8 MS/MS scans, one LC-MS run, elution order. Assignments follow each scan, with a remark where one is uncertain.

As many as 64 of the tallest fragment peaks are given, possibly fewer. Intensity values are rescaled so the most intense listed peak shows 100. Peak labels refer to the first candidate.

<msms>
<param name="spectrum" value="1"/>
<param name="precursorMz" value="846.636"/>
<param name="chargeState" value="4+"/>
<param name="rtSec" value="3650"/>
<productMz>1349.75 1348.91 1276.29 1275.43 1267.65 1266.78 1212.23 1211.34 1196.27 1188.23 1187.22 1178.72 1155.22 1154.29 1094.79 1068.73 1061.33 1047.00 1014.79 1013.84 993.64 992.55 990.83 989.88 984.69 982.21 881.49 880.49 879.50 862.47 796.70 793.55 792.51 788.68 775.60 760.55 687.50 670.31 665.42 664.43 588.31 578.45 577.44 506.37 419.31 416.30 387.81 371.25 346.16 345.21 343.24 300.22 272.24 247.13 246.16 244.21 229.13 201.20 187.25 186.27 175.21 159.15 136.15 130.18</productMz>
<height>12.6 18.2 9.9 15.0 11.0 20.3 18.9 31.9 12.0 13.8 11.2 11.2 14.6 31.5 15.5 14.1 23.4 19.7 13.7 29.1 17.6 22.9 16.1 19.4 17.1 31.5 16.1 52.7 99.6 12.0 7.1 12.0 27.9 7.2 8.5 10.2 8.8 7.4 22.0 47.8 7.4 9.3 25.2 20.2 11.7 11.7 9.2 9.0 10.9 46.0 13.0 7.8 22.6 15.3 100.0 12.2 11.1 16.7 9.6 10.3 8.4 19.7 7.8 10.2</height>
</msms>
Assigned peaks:
y1 +R	175.21
y2 +P	272.24
y3 +F	419.31
y4 +S	506.37
y5 +A	577.44
y6 +S	664.43
y7 +Q	792.51
y8 +S	879.50
y9 +I	992.55
y10 +W	1178.72
y14(2+)	796.70
y17(2+) +PHH	982.21
y19(2+) +SA	1061.33
y21(2+) +GE	1154.29
y22(2+) +N[Deamidated]	1211.34
y29(3+)	1047.00
b2 +MN	246.16
b3 +V	345.21
b4 +A	416.30
b6 +GD	588.31
b7 +V	687.50
y8-NH3	862.47
y23-H2O(2+)	1266.78
b2-NH3	229.13
b7-NH3	670.31
imm W	159.15
y5 isotope	578.45
y6 isotope	665.42
y7 isotope	793.55
y8 isotope	880.49
y9 isotope	993.64
Peptide call: MNVAGDVFQN[Deamidated]GESAPHHNPDSWISQSASFPR
ID confidence: possible, 55%
Next best: MNVAGDVFQNGESAPHHN[Deamidated]PDSWISQSASFPR (unlikely, 20%); MNVAGDVFQNGESAPHHNPDSWISQSASFPR via the M+1 peak (unlikely, 5%); MNVAGDVFQ[Deamidated]NGESAPHHNPDSWISQSASFPR (unlikely, 5%)

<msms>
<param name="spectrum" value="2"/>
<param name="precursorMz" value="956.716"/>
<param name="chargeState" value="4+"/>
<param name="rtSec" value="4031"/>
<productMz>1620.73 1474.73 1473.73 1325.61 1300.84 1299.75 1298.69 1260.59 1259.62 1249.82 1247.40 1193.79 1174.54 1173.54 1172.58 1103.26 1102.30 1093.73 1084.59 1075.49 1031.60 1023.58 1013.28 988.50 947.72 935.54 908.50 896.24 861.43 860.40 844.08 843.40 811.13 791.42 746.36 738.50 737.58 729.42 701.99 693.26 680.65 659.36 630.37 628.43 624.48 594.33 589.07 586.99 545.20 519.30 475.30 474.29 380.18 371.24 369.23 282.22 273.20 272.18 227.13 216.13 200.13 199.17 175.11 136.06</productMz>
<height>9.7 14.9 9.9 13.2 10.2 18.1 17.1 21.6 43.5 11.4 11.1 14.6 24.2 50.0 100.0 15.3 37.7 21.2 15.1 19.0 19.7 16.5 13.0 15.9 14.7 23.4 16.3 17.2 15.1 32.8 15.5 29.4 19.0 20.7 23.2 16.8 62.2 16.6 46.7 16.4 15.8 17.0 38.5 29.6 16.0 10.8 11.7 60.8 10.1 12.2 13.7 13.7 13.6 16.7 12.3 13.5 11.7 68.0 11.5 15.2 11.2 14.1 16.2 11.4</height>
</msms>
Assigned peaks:
y1 +R	175.11
y2 +P	272.18
y3 +V	371.24
y4 +C	474.29
y5 +A	545.20
y6 +N	659.36
y7 +S	746.36
y8 +N	860.40
y9 +Q	988.50
y10 +S	1075.49
y11 +P	1172.58
y11(2+)	586.99
y12 +S	1259.62
y12(2+)	630.37
y14 +SQ	1474.73
b2 +LL	227.13
b4 +YE	519.30
b11(2+)	701.99
b12 +A	1473.73
b12(2+)	737.58
b13 +F	1620.73
b13(2+)	811.13
y8-NH3	843.40
a2	199.17
y22(2+) or y31(3+)	1102.30
imm Y	136.06
y8 isotope	861.43
y11 isotope	1173.54
y12 isotope	1260.59
Peptide call: LLYEIQNRDEQAFPALSSSSVSQSPSQNSNACVPR via the M+1 peak
ID confidence: confident, 99%
Next best: none found
Monoisotopic mass: 3821.8279 Da
Matched intensity: 60%
Stretches of unproven order: Y3-E4, I5-Q11, P14-V21, S22-Q23

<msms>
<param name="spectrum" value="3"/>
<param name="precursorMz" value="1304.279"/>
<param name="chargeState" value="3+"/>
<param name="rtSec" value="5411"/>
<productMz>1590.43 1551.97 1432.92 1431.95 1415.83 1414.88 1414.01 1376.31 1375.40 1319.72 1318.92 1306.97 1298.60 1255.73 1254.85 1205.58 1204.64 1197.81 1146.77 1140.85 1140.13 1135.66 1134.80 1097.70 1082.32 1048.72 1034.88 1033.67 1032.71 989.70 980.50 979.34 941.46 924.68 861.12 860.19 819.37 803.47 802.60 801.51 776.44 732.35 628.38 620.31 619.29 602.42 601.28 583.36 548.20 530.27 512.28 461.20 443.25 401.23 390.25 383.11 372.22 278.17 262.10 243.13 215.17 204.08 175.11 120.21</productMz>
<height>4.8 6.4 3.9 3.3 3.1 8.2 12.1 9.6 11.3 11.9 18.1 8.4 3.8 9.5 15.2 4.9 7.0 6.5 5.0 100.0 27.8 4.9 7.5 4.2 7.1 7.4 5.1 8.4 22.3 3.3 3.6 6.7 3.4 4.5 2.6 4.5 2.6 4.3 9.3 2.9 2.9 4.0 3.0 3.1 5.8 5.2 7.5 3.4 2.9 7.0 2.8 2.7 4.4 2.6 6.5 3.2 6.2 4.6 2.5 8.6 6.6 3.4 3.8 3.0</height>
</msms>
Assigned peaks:
y1 +R	175.11
y2 +S	262.10
y7	776.44
y11	1204.64
y15(2+)	802.60
y16(2+) +D	860.19
y19(2+) +SEE	1032.71
y20(2+) +V	1082.32
y22(2+) +CQ	1197.81
y23(2+) +N	1254.85
y24(2+) +Q	1318.92
y25(2+) +L	1375.40
y26(2+) +L	1431.95
b2 +EL	243.13
b3 +F	390.25
b4 +A	461.20
b5 +S	548.20
b6 +A	619.29
b7 +L	732.35
b8 +S	819.37
b10 +ND	1048.72
b3-H2O	372.22
b4-H2O	443.25
b5-H2O	530.27
b6-H2O	601.28
b8-H2O	801.51
a2	215.17
imm F	120.21
b6 isotope	620.31
y11 isotope	1205.58
Peptide call: ELFASALSNDLLQNCQVSEEDGRGEPAMESSQIVSR via the M+1 peak
ID confidence: unlikely, 30%
Next best: ELFASALSNDLLQNCQ[Deamidated]VSEEDGRGEPAMESSQIVSR (unlikely, 20%); ELFASALSNDLLQN[Deamidated]CQVSEEDGRGEPAMESSQIVSR (unlikely, 10%); ELFASALSNDLLQ[Deamidated]NCQVSEEDGRGEPAMESSQIVSR (unlikely, 5%)

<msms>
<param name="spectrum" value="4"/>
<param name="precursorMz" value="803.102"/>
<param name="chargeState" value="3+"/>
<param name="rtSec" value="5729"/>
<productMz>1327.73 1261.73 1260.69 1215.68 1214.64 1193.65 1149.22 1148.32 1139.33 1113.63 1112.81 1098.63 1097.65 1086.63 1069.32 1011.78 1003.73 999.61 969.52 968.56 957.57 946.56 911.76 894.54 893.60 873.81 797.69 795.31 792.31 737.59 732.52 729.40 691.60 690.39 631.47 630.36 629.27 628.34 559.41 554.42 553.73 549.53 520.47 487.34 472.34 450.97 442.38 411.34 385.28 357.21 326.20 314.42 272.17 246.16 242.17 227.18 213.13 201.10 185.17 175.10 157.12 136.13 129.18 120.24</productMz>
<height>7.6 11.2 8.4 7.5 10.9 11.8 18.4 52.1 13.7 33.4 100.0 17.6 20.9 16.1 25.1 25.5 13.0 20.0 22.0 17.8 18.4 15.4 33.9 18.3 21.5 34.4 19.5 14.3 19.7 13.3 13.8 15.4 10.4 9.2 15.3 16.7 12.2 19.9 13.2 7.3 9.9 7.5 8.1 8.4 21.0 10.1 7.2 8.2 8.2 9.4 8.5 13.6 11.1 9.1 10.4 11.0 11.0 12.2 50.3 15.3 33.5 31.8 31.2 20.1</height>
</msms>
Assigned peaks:
y1 +R	175.10
y8	893.60
y10 +GF	1097.65
y10(2+)	549.53
y11 +Y	1260.69
b2 +KL	242.17
b3 +D	357.21
b4 +Y	520.47
b6 +LG	690.39
b8(2+) +IP	450.97
b9 +V	999.61
y1-H2O	157.12
imm F	120.24
imm Y	136.13
y10 isotope	1098.63
Peptide call: KLDYLGIPVFYGFGLTDFKGR via the M+1 peak
ID confidence: probable, 90%
Next best: none found
Monoisotopic mass: 2405.2784 Da
Matched intensity: 21%
Stretches of unproven order: K1-L2, L5-G6, I7-P8, G12-F13, G14-G20

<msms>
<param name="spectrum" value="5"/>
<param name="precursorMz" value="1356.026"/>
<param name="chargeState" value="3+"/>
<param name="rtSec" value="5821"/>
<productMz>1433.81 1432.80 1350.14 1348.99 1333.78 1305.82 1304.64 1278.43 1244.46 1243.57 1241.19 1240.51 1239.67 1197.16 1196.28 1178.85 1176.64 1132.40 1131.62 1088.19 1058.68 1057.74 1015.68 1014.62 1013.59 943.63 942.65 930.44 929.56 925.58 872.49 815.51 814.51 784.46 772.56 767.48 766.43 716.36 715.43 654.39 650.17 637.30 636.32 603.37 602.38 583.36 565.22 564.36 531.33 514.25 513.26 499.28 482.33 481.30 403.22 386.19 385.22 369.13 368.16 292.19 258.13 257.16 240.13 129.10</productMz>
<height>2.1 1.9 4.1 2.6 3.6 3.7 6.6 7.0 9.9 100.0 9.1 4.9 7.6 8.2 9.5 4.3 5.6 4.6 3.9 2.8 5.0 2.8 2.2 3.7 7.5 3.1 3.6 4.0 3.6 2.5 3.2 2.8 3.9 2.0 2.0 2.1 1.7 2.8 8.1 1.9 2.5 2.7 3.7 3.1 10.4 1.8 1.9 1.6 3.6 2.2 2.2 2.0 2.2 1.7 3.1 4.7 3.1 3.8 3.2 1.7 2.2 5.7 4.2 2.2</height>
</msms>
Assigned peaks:
y3 +QQK	403.22
y4 +Q	531.33
y5 +A	602.38
y6 +L	715.43
y7 +V	814.51
y8 +Q	942.65
y9 +A	1013.59
y10 +Y	1176.64
y11 +Q	1304.64
y12 +Q	1432.80
y20(2+)	1241.19
b4	499.28
b7 +TAL	784.46
b19(2+)	1196.28
y3-H2O	385.22
y4-H2O	513.26
y8-NH3	925.58
b2-NH3	240.13
b3-H2O	368.16
b3-NH3	369.13
b4-NH3	482.33
b7-NH3	767.48
b8-NH3	930.44
y5 isotope	603.37
y6 isotope	716.36
y9 isotope	1014.62
y11 isotope	1305.82
Peptide call: QQELTALYQMQHLQYQQFLIQQQYAQVLAQQQK via the M+1 peak
ID confidence: possible, 60%
Next best: QQELTALYQMQ[Deamidated]HLQYQQFLIQQQYAQVLAQQQK (unlikely, 5%)

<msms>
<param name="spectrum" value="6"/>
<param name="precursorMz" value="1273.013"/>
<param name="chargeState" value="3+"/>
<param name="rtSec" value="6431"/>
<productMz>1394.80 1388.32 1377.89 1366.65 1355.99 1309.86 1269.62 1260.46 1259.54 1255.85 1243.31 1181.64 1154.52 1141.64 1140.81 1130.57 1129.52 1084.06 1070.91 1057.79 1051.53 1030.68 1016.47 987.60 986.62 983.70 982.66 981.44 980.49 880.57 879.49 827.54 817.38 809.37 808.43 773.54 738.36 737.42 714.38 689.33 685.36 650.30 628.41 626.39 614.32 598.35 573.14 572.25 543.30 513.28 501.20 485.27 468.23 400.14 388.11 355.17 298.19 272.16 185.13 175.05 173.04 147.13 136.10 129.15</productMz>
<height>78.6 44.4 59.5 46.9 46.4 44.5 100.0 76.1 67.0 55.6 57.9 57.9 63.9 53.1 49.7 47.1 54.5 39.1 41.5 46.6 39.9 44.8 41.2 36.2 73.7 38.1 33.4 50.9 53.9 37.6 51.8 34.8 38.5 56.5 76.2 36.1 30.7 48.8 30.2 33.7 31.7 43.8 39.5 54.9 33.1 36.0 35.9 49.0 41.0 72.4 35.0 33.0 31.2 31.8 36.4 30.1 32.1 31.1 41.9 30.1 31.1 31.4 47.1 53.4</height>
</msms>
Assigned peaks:
y1 +R	175.05
y9	986.62
y10 +A	1057.79
y23(2+)	1259.54
b2 +TA	173.04
b3 +V	272.16
b4 +Q	400.14
b5 +L	513.28
b6 +L	626.39
b7 +F	773.54
imm Y	136.10
y9 isotope	987.60
Peptide call: TAVQLLFGQAGLVVVDTAQIENKEAYAPQISLEGSR via the M+1 peak
ID confidence: likely, 75%
Next best: TAVQLLFGQAGLVVVDTAQIEN[Deamidated]KEAYAPQISLEGSR (unlikely, 5%)

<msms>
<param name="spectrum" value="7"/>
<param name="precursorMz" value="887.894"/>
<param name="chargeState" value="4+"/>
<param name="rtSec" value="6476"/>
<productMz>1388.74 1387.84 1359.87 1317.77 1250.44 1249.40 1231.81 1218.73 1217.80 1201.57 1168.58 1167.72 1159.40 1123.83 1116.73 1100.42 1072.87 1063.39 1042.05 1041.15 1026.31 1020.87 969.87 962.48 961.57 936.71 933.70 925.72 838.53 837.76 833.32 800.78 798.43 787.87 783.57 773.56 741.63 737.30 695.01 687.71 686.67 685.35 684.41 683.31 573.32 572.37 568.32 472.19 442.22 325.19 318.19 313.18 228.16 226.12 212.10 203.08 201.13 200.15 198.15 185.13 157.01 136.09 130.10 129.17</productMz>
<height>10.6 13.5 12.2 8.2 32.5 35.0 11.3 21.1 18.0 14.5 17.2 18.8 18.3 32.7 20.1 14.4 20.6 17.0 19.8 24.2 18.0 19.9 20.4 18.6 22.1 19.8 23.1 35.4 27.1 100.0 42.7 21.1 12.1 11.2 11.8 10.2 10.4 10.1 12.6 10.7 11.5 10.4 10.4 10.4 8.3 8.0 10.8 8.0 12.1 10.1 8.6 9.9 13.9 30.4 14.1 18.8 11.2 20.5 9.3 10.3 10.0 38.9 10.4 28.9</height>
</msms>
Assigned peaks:
y3 +NGK	318.19
y5 +HI	568.32
y6 +D	683.31
y8(2+) +FL	472.19
b2 +TT	203.08
b17(2+)	925.72
y1-H2O	129.17
b2-H2O	185.13
imm Y	136.09
Peptide call: TTPQS[Dehydrated]EM[Oxidation]GGYYCNVCDCVVKDSINFLDHINGK
ID confidence: unlikely, 15%
Next best: TTPQSE[Dehydrated]M[Oxidation]GGYYCNVCDCVVKDSINFLDHINGK (unlikely, 15%)

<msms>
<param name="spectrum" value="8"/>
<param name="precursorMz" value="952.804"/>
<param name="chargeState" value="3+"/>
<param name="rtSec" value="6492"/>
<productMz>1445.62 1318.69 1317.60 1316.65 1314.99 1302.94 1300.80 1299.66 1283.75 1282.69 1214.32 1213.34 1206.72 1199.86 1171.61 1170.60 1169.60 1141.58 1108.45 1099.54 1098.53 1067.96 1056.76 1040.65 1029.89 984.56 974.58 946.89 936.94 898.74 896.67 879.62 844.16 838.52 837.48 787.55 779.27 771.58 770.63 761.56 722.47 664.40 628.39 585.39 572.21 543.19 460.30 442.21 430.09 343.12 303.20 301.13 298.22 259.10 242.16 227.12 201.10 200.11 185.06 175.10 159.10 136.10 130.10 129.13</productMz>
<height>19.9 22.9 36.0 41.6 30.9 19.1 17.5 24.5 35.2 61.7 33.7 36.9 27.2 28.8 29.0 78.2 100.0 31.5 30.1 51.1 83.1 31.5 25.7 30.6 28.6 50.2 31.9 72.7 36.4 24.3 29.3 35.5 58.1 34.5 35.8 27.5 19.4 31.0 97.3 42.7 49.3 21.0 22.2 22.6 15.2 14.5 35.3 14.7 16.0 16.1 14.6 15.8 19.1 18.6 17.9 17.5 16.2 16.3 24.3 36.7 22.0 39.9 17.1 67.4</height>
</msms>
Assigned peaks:
y1 +R	175.10
y3 +VW	460.30
y5 +FD	722.47
y6 +D	837.48
y7 +F	984.56
y8 +N[Deamidated]	1099.54
y9 +A	1170.60
y10 +F	1317.60
y16(2+)	1029.89
y17(2+) +R	1108.45
y21(2+)	1314.99
b3 +LND	343.12
b9	1040.65
b10 +E	1169.60
b10(2+)	585.39
b11 +L	1282.69
b13(2+) +KE	770.63
b14(2+) +F	844.16
b15(2+) +A	879.62
b16(2+) +N[Deamidated]	936.94
b18(2+) +FD	1067.96
b19(2+) +F	1141.58
y3-H2O	442.21
y10-H2O	1299.66
a2	200.11
b19(3+) or b13-H2O(2+)	761.56
precursor-H2O(3+)	946.89
imm W	159.10
y9 isotope	1171.61
b11 isotope	1283.75
y10-H2O isotope	1300.80
y10 isotope	1318.69
Peptide call: LNDALDRLEELKEFAN[Deamidated]FDFDVWR
ID confidence: probable, 90%
Next best: none found
Monoisotopic mass: 2855.3766 Da
Matched intensity: 60%
Stretches of unproven order: L1-N2, A4-D6, L8-E9, K12-E13, V21-W22

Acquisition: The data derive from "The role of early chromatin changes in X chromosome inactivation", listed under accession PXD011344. Derived from Mus musculus. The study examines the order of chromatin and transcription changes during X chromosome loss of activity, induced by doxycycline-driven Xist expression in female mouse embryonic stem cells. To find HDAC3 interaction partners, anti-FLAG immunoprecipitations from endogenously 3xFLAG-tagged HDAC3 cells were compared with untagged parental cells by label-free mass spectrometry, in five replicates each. Conditions of this sample: strain: TX1072 female embryonic stem cell line or derived clone; material: embryonic stem cell nuclear extract; extract: anti-FLAG immunoprecipitation, on-bead digest. Digestion was done with trypsin. MS/MS on Orbitrap Fusion, fragmentation by HCD. Fragment masses are of low resolution, good to about 0.5 m/z.